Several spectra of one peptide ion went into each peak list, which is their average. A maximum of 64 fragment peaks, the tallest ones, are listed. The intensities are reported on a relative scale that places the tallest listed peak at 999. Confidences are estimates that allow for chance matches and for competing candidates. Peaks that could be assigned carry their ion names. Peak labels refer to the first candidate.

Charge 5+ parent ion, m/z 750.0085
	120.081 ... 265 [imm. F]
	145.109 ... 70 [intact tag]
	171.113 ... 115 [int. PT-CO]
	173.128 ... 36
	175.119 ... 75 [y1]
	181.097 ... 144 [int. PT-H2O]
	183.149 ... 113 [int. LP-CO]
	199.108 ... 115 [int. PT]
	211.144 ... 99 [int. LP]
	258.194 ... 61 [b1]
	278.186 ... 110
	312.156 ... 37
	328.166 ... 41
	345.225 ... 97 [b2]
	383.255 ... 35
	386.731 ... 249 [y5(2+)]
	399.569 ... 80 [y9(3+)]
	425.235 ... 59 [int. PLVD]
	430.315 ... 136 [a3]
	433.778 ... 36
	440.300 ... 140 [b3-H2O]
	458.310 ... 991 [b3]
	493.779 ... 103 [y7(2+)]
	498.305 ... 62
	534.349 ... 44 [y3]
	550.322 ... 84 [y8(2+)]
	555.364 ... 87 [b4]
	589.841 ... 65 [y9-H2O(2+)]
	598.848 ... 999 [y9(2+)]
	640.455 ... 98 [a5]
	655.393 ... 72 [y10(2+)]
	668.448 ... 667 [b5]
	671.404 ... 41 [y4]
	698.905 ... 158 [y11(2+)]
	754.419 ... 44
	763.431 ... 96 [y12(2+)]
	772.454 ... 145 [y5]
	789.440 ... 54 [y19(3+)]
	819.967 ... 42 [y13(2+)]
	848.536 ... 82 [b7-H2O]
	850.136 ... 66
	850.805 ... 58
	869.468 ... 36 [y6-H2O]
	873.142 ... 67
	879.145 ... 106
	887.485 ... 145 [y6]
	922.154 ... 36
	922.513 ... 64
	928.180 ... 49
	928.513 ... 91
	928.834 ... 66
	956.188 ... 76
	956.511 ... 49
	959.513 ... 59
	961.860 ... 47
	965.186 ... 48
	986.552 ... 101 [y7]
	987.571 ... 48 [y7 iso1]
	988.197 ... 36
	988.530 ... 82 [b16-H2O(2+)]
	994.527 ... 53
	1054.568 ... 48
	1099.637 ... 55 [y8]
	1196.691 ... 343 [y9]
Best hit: (itraq4)-ISLPLPTFS(ph)SLNLRETNLESLPLVDTHSK(itraq4)R (speculative, 35%); or (itraq4)-ISLPLPTFSS(ph)LNLRETNLESLPLVDTHSK(itraq4)R (speculative, 30%); or (itraq4)-ISLPLPT(ph)FSSLNLRETNLESLPLVDTHSK(itraq4)R (speculative, 20%); or (itraq4)-ISLPLPTFSSLNLRET(ph)NLESLPLVDTHSK(itraq4)R (speculative, 10%)
The peaks do not settle the modification site.
Protein match: Vimentin (Vim, P20152) | Position in protein: 411-440 | Species: Mus musculus

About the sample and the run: Organism of origin: Mus musculus. Note that fragmentation was by HCD.